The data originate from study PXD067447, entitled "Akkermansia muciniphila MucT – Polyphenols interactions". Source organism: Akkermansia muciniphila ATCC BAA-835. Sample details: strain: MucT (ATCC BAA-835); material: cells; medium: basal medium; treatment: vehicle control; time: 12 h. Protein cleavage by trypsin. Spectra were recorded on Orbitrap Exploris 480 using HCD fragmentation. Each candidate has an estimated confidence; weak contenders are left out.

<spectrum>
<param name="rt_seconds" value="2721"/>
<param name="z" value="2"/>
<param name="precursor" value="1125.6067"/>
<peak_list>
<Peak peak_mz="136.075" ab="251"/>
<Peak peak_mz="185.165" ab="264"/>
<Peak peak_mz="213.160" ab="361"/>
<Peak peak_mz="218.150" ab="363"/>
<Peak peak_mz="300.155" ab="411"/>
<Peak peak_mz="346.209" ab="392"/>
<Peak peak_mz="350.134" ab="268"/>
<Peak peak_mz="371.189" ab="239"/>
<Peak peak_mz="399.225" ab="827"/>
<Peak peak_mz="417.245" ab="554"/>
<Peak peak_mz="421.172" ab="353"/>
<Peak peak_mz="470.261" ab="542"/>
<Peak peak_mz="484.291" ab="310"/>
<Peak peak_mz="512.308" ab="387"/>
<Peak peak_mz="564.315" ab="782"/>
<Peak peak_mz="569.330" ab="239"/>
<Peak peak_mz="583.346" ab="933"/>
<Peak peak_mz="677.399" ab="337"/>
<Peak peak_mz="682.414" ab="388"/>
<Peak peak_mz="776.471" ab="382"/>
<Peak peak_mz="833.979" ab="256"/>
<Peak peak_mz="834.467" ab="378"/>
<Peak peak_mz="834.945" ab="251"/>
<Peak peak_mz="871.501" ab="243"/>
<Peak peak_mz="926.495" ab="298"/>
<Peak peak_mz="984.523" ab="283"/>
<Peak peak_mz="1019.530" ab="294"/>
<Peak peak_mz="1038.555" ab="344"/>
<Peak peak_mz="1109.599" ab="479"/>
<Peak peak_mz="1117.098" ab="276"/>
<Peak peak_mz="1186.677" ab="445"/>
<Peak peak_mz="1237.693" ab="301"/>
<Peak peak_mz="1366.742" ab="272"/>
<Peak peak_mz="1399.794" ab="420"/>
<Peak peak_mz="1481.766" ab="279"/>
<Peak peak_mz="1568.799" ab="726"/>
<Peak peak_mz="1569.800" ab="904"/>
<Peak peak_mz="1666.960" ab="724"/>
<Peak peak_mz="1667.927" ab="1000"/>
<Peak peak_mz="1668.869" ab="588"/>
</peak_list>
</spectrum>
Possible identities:
* VLADLAVSDEKAFDVIFAQAK	secure, 99%
Modified residues: none
Monoisotopic mass: 2249.1943 Da
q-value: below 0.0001
Protein: Large ribosomal subunit protein bL20 (rplT, B2ULJ1)
Position in protein: 94-114
Species: Akkermansia muciniphila
Order not fixed by the main ion series: V1-L2, A3-D4, F13-D14, A20-K21
Peaks accounted for: 185.17 (a(2)); 213.16 (b(2)); 218.15 (y(2)); 300.16 (internal LAD); 346.21 (y(3)); 399.23 (b(4)); 417.25 (y(4)); 512.31 (b(5)); 564.32 (y(5)); 583.35 (b(6)); 677.40 (y(6)); 682.41 (b(7)); 776.47 (y(7)); 834.95 (b(16)-H2O 2+); 926.50 (y(17) 2+); 1019.53 (y(19) 2+); 1038.56 (y(9)); 1109.60 (y(10)); 1117.10 (precursor-NH3 2+); 1237.69 (y(11)); 1366.74 (y(12)); 1481.77 (y(13)); 1568.80 (y(14)); 1569.80 (y(14) isotope)
Probably mixed in: EGYAYPAVNVTTIEVINGALR (2+), giving 350.13 (b(3)); 421.17 (b(4)); 871.50 (y(8)); 1186.68 (y(11)); 1399.79 (y(13)); 1666.96 (y(16))